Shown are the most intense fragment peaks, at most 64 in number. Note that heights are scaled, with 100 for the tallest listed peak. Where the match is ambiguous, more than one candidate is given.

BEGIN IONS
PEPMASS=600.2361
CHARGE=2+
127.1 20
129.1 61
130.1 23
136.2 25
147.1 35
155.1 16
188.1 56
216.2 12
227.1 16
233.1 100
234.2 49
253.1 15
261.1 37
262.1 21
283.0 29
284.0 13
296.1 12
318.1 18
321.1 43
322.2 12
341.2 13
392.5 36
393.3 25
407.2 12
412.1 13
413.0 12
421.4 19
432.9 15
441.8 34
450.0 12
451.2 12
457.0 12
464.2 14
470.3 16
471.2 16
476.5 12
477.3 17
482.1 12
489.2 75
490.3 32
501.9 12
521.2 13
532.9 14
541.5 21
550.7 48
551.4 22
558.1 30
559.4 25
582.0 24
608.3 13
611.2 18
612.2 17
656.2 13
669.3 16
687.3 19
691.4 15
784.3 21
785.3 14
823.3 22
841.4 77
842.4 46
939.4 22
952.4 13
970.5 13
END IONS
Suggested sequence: MEGPES[Phospho]PASSK
Estimated probability: 0.99
Modifications: phosphorylation on S6 | Molecular formula: C45H75N12O22PS | Calculated mass: 1198.4577 Da | Error: -0.1 ppm | Intensity explained: 51% | Organism: Arabidopsis thaliana | Residues the ladder does not order: M1-E2, P7-A8
Labelled peaks: 147.1 -> y1 | 234.2 -> y2 | 321.1 -> y3 | 489.2 -> y5 | 656.2 -> y6 | 785.3 -> y7 | 441.8 -> y8++ | 939.4 -> y9 | 470.3 -> y9++ | 261.1 -> b2 | 318.1 -> b3 | 129.1 -> y1-H2O | 216.2 -> y2-H2O | 471.2 -> y5-H2O | 687.3 -> y7-H3PO4 | 784.3 -> y8-H3PO4 | 841.4 -> y9-H3PO4 | 421.4 -> y9-H3PO4++ | 970.5 -> y10-H3PO4 | 233.1 -> a2 | 551.4 -> prec-H3PO4++ | 490.3 -> y5 iso1 | 842.4 -> y9-H3PO4 iso1

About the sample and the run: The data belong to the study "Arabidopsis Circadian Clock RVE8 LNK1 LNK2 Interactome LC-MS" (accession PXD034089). The origin of the sample is Arabidopsis thaliana. The sample: material: seedlings; medium: half-strength Murashige and Skoog agar with 1% sucrose; setting: 12 h light:12 h dark, 22 °C; treatment: RVE8-HFC bait; genotype: RVE8p::RVE8-HFC in rve8-1 mutant; time: ZT9. Analysis was carried out on Orbitrap Fusion Lumos. Low-resolution MS/MS; allow 0.5 m/z on fragment masses.